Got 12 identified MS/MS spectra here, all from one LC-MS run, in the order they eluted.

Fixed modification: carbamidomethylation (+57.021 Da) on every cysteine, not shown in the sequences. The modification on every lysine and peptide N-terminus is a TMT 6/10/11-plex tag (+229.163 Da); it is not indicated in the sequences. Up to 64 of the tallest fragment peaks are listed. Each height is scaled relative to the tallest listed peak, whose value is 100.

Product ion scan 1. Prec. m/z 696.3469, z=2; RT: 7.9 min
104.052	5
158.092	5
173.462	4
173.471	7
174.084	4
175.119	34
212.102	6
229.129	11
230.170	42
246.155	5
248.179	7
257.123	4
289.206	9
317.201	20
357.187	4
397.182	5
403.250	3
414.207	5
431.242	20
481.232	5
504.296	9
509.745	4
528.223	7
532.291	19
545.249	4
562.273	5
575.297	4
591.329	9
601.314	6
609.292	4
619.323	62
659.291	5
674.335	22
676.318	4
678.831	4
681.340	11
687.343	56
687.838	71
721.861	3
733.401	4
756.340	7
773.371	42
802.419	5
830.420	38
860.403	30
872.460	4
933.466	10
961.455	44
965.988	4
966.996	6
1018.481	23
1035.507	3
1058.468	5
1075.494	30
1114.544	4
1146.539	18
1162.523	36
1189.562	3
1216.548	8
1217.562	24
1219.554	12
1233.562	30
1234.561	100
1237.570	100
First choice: SNTSPNMGQAR (confidence 99%)
Modifications: only the fixed ones; Chemical formula: C52[13C]4H95N18[15N]O20S; Protein: Putative sporulation-related protein (CTHT_0047720, G0SAT6); Residues: 215-225; Species: Chaetomium thermophilum
Explained peaks:
687.838	prec-NH3 2+
619.323	b4
687.343	prec-H2O 2+
961.455	b7
230.170	intact tag
773.371	y7
830.420	b6
175.119	y1
860.403	y8
1075.494	y10
1018.481	b8
317.201	b1
431.242	b2
532.291	b3
1146.539	b9
229.129	y2-NH3
933.466	a7
289.206	a1
591.329	a4
504.296	a3
756.340	y7-NH3
528.223	internal-PNMGQ
601.314	b4-H2O
212.102	internal-PN
158.092	y1-NH3
659.291	y6-NH3
562.273	y5
414.207	y4-NH3
802.419	a6
481.232	y9 2+
1058.468	y10-NH3
246.155	y2
104.052	M immonium
676.318	y6
357.187	y3-NH3
257.123	internal-GQA
545.249	y5-NH3
403.250	a2

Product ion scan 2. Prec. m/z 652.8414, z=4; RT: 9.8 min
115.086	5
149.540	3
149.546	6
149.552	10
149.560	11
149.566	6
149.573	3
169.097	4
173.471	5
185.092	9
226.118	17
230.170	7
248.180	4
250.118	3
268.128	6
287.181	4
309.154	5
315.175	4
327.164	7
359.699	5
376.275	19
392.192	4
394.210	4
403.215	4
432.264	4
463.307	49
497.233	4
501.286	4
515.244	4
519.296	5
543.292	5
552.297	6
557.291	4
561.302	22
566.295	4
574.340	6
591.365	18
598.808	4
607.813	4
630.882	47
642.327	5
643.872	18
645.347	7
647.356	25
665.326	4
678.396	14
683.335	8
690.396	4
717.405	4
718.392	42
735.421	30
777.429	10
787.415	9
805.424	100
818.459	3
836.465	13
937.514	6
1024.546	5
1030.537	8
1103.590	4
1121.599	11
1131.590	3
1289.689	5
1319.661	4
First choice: TTSQASPQTTSPAPSTTGSQSK (confidence 99%)
Modifications: only the fixed ones; Chemical formula: C102[13C]8H184N28[15N]2O42; Protein: HTH La-type RNA-binding domain-containing protein (CTHT_0009940, G0S0G5); Residues: 17-38; Species: Chaetomium thermophilum
Explained peaks:
805.424	b6
463.307	y2
718.392	b5
735.421	y5
647.356	b4
561.302	y9 2+
376.275	y1
591.365	y3
226.118	internal-PQ
678.396	y4
836.465	y6
1121.599	y9
777.429	a6
185.092	internal-SP
787.415	b6-H2O
1030.537	b8
645.347	y11 2+
230.170	intact tag
327.164	internal-PQT
574.340	y3-NH3
937.514	y7
552.297	y9-H2O 2+
1289.689	y11
309.154	internal-PQT-H2O
359.699	y5-NH3 2+
1024.546	y8
519.296	b3
1319.661	b11
717.405	y5-H2O
287.181	y3-H2O 2+
169.097	internal-PA
690.396	a5
432.264	b2
1103.590	y9-H2O
515.244	internal-PQTTS
501.286	b3-H2O
818.459	y6-H2O
1131.590	b9

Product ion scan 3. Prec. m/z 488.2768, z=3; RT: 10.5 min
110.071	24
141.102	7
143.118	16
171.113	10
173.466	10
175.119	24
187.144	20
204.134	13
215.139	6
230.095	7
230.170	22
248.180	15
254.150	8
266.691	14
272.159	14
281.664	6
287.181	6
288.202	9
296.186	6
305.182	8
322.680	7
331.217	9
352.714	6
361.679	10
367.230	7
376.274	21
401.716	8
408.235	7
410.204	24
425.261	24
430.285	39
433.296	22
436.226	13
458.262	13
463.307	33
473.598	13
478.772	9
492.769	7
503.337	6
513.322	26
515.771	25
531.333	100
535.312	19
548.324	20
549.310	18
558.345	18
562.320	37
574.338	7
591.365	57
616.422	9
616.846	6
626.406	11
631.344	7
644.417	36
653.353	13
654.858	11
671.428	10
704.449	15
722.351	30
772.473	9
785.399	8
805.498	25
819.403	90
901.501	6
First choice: REEASLDGK (confidence 90%)
Modifications: only the fixed ones; Chemical formula: C56[13C]8H109N15[15N]2O21; Protein: Uncharacterized protein (CTHT_0062920, G0SE92); Residues: 298-306; Species: Chaetomium thermophilum
Explained peaks:
515.771	b7 2+
230.170	intact tag
433.296	y2
376.274	y1
548.324	y3
458.262	b6 2+
785.399	b5-NH3
401.716	b5 2+
322.680	b3 2+

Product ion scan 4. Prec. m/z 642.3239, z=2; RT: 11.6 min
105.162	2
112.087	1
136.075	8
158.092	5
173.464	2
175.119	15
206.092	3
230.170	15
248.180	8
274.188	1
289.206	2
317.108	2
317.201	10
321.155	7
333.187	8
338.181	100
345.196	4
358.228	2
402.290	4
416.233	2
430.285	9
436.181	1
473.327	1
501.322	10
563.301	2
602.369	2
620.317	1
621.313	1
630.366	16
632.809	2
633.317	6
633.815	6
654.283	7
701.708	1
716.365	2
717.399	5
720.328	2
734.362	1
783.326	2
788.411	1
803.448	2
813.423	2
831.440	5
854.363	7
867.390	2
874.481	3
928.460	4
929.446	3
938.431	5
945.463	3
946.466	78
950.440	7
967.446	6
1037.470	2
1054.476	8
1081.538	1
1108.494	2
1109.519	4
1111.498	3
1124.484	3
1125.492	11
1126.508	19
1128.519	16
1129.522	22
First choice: SIAESNDYR (confidence 99%)
Modifications: only the fixed ones; Chemical formula: C51[13C]4H87N14[15N]O20; Protein: RRM domain-containing protein (CTHT_0062490, G0SE55); Residues: 38-46; Species: Chaetomium thermophilum
Explained peaks:
338.181	y2
946.466	b7
630.366	b4
230.170	intact tag
175.119	y1
501.322	b3
317.201	b1
430.285	b2
136.075	Y immonium
854.363	y7
654.283	y5
321.155	y2-NH3
633.815	prec-NH3 2+
633.317	prec-H2O 2+
967.446	y8
717.399	b5
831.440	b6
158.092	y1-NH3
1109.519	b8
928.460	b7-H2O
402.290	a2
929.446	b7-NH3
813.423	b6-H2O
602.369	a4
289.206	a1
783.326	y6
803.448	a6
317.108	internal-SND
112.087	R-NH3 immonium
473.327	a3
1081.538	a8
436.181	y3-NH3
Another precursor seems to contribute: DAFGGGTDSAR (2+), giving y3 333.187, b2 416.233, b3 563.301, y8 720.328, b6 734.362, y9 867.390, y10 938.431, b8 950.440, b9 1037.470

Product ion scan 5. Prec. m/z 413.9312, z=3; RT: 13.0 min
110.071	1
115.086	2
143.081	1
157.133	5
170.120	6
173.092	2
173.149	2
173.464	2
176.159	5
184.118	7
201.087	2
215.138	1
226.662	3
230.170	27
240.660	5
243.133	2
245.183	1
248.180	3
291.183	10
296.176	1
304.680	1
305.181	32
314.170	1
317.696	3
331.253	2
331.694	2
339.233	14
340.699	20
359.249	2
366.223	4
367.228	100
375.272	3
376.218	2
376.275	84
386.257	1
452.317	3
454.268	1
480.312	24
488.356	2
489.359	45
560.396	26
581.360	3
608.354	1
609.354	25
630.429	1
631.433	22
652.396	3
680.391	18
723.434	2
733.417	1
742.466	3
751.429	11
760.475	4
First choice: HIEAAIK (confidence 99%)
Modifications: only the fixed ones; Chemical formula: C51[13C]8H100N12[15N]2O14; Protein: Glutamine synthetase (CTHT_0062540, G0SE59); Residues: 270-276; Species: Chaetomium thermophilum
Explained peaks:
367.228	b1
376.275	y1
489.359	y2
305.181	b3 2+
230.170	intact tag
560.396	y3
609.354	b3
480.312	b2
631.433	y4
340.699	b4 2+
680.391	b4
339.233	a1
751.429	b5
184.118	b1 2+
240.660	b2 2+
760.475	y5
452.317	a2
742.466	y5-H2O
581.360	a3
652.396	a4
359.249	y1-NH3
331.694	b4-H2O 2+
201.087	internal-EA
723.434	a5
173.092	internal-EA-CO
376.218	b5 2+
115.086	internal-AA-CO
243.133	internal-IE
314.170	internal-IEA
215.138	internal-IE-CO
110.071	H immonium
143.081	internal-AA
733.417	b5-H2O
245.183	y2 2+
296.176	b3-H2O 2+

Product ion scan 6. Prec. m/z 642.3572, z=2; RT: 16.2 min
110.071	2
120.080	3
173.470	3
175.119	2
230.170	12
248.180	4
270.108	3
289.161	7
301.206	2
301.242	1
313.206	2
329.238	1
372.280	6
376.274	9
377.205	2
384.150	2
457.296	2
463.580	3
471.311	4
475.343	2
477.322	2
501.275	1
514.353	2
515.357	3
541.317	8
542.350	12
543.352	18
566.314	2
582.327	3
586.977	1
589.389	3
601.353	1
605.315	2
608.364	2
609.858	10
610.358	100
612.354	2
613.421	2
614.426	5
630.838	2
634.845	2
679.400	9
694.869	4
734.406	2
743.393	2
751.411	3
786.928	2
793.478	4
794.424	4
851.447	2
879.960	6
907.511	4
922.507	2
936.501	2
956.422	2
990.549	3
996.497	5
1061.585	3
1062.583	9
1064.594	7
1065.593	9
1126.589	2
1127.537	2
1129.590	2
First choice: M[Oxidation]IDAMTK (confidence 90%)
Modifications: oxidation on M1; Chemical formula: C49[13C]8H100N10[15N]2O16S2; Protein: RuvB-like helicase (CTHT_0006170, G0RYC2); Residues: 177-183; Species: Chaetomium thermophilum
Explained peaks:
610.358	prec-CH4SO 2+
230.170	intact tag
679.400	y4
376.274	y1
541.317	b3-CH4SO
907.511	y6
794.424	y5
477.322	y2
605.315	b3
377.205	b1
608.364	y3
743.393	b5-CH4SO
612.354	b4-CH4SO

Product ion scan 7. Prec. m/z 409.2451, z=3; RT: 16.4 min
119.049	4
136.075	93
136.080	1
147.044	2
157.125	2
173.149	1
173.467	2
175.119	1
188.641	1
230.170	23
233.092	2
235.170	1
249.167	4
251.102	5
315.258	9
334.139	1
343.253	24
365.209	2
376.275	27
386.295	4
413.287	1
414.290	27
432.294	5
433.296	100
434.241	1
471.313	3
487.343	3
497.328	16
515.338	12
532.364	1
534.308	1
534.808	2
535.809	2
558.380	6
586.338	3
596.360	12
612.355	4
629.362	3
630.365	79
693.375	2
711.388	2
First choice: LATDYGK (confidence 99%)
Modifications: only the fixed ones; Chemical formula: C50[13C]8H94N10[15N]2O16; Protein: Tubulin alpha chain (CTHT_0073290, G0SHT4); Residues: 158-164; Species: Chaetomium thermophilum
Explained peaks:
433.296	y2
136.075	Y immonium
630.365	b4
414.290	b2
376.275	y1
343.253	b1
230.170	intact tag
497.328	b3-H2O
515.338	b3
596.360	y3
315.258	a1
386.295	a2
612.355	b4-H2O
487.343	a3
711.388	y4
693.375	y4-H2O
188.641	y1 2+

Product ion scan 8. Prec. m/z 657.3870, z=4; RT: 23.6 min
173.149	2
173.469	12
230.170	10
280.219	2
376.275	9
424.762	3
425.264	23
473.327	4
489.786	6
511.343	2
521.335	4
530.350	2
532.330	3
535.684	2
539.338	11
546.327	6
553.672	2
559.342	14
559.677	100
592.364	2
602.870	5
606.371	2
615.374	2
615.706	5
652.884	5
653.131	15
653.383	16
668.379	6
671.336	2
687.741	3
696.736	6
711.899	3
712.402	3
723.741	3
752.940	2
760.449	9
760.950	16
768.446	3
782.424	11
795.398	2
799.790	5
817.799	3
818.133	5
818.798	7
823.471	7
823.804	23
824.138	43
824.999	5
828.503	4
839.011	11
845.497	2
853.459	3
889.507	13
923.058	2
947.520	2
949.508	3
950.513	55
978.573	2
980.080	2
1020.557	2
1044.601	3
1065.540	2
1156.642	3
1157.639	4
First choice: KFDELLKDPANEYK (confidence 99%)
Modifications: only the fixed ones; Chemical formula: C110[13C]16H200N22[15N]4O33; Protein: trimethyllysine dioxygenase (CTHT_0067480, G0SGT3); Residues: 408-421; Species: Chaetomium thermophilum
Explained peaks:
559.677	b8 3+
950.513	y6
425.264	b3 2+
653.383	prec-NH3 4+ isotope
653.131	prec-NH3 4+
889.507	y11 2+
782.424	y4
839.011	b8 2+
539.338	y2
230.170	intact tag
376.275	y1
489.786	b4 2+
546.327	b5 2+
696.736	b12 3+
668.379	y3
615.706	b10 3+
652.884	prec-H2O 4+
602.870	b6 2+
521.335	b7 3+
853.459	y5
768.446	y9 2+
712.402	y8 2+ isotope
711.899	y8 2+
1044.601	b12 2+
1020.557	y13 2+
1065.540	y7
980.080	b11 2+
978.573	b4
923.058	b10 2+

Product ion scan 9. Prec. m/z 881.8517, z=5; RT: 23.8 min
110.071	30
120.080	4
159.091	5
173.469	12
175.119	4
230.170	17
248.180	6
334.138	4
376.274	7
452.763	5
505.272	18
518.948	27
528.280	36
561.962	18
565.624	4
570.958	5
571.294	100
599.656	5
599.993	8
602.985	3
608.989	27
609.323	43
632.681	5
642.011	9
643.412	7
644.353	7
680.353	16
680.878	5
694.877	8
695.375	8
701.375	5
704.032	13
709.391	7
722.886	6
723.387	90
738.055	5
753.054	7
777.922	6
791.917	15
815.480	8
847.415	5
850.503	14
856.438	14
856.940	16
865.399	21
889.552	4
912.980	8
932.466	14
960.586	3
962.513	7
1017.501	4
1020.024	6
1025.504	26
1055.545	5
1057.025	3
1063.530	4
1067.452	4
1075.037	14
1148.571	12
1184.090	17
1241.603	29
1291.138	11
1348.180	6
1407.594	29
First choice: GTGFGVRPTANTGHELVDAFVWVKPGGESDGTSDTSAAR (confidence 90%)
Modifications: only the fixed ones; Chemical formula: C186[13C]8H300N52[15N]2O63; Protein: Glucanase (CTHT_0050750, G0SD43); Residues: 402-440; Species: Chaetomium thermophilum
Explained peaks:
571.294	b15 3+
723.387	b13 2+
609.323	b16 3+ isotope
528.280	b14 3+
110.071	H immonium
1407.594	y15
1241.603	y22 2+
608.989	b16 3+
1025.504	y18 2+
865.399	y9
505.272	y5
230.170	intact tag
1184.090	y21 2+
680.353	b18 3+
856.940	b15 2+ isotope
791.917	b14 2+
856.438	b15 2+
1075.037	y19 2+
932.466	y17 2+
704.032	b19 3+
1148.571	y20 2+
1291.138	y23 2+
642.011	b17 3+
695.375	b12 2+ isotope
912.980	b16 2+
694.877	b12 2+
753.054	b20 3+
962.513	b17 2+
643.412	internal-WVK
644.353	b11 2+
1020.024	b18 2+
1055.545	b19 2+
452.763	b7 2+
159.091	W immonium
120.080	F immonium
175.119	y1
1067.452	y11
334.138	internal-DAF

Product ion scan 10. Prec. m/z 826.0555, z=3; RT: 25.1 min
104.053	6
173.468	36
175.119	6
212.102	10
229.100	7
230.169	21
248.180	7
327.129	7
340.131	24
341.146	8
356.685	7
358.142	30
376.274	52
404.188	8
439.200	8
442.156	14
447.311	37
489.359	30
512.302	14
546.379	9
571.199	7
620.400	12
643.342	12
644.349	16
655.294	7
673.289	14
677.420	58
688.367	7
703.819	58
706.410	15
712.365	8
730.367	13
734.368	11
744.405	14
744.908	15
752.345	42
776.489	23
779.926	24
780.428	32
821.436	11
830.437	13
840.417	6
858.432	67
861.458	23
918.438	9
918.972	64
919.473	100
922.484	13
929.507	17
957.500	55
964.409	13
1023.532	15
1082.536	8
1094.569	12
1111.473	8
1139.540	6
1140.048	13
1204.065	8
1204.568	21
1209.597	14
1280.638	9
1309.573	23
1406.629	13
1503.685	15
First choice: APNMSQVP[Oxidation]PPTFGSFPGDNDR (confidence 90%)
Modifications: oxidation on P8; Chemical formula: C105[13C]4H163N28[15N]O35S; Protein: MIF4G domain-containing protein (CTHT_0071550, G0SFP0); Residues: 175-195; Species: Chaetomium thermophilum
Explained peaks:
858.432	b6
703.819	y13 2+
957.500	b7
1309.573	y12
230.169	intact tag
929.507	a7
512.302	b3
673.289	y6
1406.629	y13
964.409	y9
830.437	a6
643.342	b4
439.200	internal-FGSF
404.188	y3
1111.473	y10
712.365	b5-H2O
655.294	y12 2+
104.053	M immonium
840.417	b6-H2O
175.119	y1

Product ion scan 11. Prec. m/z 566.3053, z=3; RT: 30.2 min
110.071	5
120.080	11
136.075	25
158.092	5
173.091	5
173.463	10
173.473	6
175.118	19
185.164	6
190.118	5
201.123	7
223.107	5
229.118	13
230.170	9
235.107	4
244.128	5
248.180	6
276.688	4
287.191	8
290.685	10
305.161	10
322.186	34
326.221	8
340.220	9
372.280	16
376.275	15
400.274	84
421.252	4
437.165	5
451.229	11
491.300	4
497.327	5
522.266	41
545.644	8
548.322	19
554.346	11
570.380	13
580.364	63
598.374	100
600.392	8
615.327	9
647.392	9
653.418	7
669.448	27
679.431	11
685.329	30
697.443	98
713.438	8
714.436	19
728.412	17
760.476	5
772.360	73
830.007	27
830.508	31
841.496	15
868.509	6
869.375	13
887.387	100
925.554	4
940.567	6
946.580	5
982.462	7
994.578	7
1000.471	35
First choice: GIPTVIDSYAEFR (confidence 99%)
Modifications: only the fixed ones; Chemical formula: C75[13C]4H122N17[15N]O23; Protein: Trehalose synthase-like protein (CTHT_0019540, G0S338); Residues: 781-793; Species: Chaetomium thermophilum
Explained peaks:
598.374	b4
887.387	y7
697.443	b5
400.274	b2
772.360	y6
580.364	b4-H2O
522.266	y4
1000.471	y8
322.186	y2
685.329	y5
669.448	a5
136.075	Y immonium
175.118	y1
372.280	a2
869.375	y7-H2O
229.118	internal-ID
570.380	a4
679.431	b5-H2O
120.080	F immonium
451.229	y3
305.161	y2-NH3
230.170	intact tag
287.191	b1
201.123	internal-TV
982.462	y8-H2O
994.578	b8-H2O
437.165	internal-DSYA
497.327	b3
158.092	y1-NH3
925.554	b7
235.107	internal-YA

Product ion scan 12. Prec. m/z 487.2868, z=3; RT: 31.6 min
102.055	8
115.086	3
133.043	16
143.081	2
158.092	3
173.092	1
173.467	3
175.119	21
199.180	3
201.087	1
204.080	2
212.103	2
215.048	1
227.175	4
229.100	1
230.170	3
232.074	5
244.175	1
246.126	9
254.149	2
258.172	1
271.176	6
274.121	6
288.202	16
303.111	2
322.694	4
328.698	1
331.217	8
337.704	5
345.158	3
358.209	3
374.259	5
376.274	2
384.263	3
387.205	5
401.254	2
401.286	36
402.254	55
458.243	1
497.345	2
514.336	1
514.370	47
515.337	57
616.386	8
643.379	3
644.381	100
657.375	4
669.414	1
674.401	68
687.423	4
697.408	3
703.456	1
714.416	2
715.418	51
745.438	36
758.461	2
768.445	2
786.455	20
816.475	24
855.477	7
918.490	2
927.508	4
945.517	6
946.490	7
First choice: TAIEAACLLLR (confidence 99%)
Modifications: only the fixed ones; Chemical formula: C61[13C]4H115N16[15N]O18S; Protein: T-complex protein 1 subunit gamma (CTHT_0002430, G0RZC0); Residues: 529-539; Species: Chaetomium thermophilum
Explained peaks:
644.381	b4
674.401	y5
515.337	b3
402.254	b2
715.418	b5
514.370	y4
401.286	y3
745.438	y6
816.475	y7
175.119	y1
786.455	b6
288.202	y2
133.043	C(cam) immonium
246.126	internal-CL-CO
102.055	E immonium
616.386	a4
331.217	b1
946.490	b7
271.176	y2-NH3
945.517	y8
274.121	internal-CL
374.259	a2
387.205	internal-CLL
337.704	y5 2+
232.074	internal-AC
687.423	a5
227.175	internal-LL
927.508	y8-H2O
657.375	y5-NH3
199.180	internal-LL-CO
345.158	internal-ACL
115.086	internal-AA-CO
697.408	b5-H2O
384.263	y3-NH3
230.170	intact tag
158.092	y1-NH3
758.461	a6
303.111	internal-AAC
204.080	internal-AC-CO
768.445	b6-H2O
143.081	internal-AA
918.490	a7
497.345	y4-NH3
458.243	internal-ACLL
201.087	internal-EA
173.092	internal-EA-CO

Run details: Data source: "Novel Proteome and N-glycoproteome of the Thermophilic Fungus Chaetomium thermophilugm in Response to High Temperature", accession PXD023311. Origin (species): Thermochaetoides thermophila. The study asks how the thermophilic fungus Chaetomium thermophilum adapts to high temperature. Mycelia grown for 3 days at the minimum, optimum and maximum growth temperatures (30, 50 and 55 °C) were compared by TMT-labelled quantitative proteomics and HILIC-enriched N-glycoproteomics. Sample details: strain: CGMCC 3.17990; material: mycelium; medium: CCM medium; time: 3 days growth; temperature: 30, 50 and 55 °C mixed in one TMT set; fraction: 5. Proteins were digested with trypsin. Data were collected with HCD fragmentation on Q Exactive Plus.